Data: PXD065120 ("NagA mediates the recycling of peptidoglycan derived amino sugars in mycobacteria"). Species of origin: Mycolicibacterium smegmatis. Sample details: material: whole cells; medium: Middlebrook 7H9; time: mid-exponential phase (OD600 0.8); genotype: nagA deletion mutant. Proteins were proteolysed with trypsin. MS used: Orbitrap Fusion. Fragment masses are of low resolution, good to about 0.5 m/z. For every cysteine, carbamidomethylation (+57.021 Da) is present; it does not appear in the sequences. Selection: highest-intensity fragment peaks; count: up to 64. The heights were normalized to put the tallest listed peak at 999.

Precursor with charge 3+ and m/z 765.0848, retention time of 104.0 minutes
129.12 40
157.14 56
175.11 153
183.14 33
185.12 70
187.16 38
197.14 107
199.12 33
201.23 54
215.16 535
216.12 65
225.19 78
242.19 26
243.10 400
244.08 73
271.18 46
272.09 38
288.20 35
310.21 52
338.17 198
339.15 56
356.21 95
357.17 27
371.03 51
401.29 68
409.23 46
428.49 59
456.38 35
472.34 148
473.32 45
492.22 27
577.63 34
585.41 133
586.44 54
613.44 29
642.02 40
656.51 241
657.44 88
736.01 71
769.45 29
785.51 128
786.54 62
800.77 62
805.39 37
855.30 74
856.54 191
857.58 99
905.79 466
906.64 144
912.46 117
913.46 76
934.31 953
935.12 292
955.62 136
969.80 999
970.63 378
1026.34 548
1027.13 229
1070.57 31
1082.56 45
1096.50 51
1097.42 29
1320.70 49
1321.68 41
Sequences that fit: {"ELLAGPIERDEDVAEALALLR": "firm"}
Formula: C100H169N27O34; Monoisotopic mass: 2292.2325 Da; Error: +0.0 ppm; Explained intensity: 72%; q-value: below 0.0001; Order taken from the database: P6-E8, R9-E11
Annotation:
ion	m/z
y1	175.11
y2	288.20
y3	401.29
y3(2+)	201.23
y4	472.34
y5	585.41
y6	656.51
y7	785.51
y8	856.54
y9	955.62
y10	1070.57
y13(2+)	736.01
y16(2+)	905.79
y17(2+)	934.31
y18(2+)	969.80
y19(2+)	1026.34
y20(2+)	1082.56
b2	243.10
b3	356.21
y1-H2O	157.14
y2-NH3	271.18
b2-H2O	225.19
b3-H2O	338.17
b4-H2O	409.23
b8-H2O	805.39
b12-H2O	1320.70
a2	215.16
b3 13C	357.17
y4 13C	473.32
y5 13C	586.44
y6 13C	657.44
y7 13C	786.54
y8 13C	857.58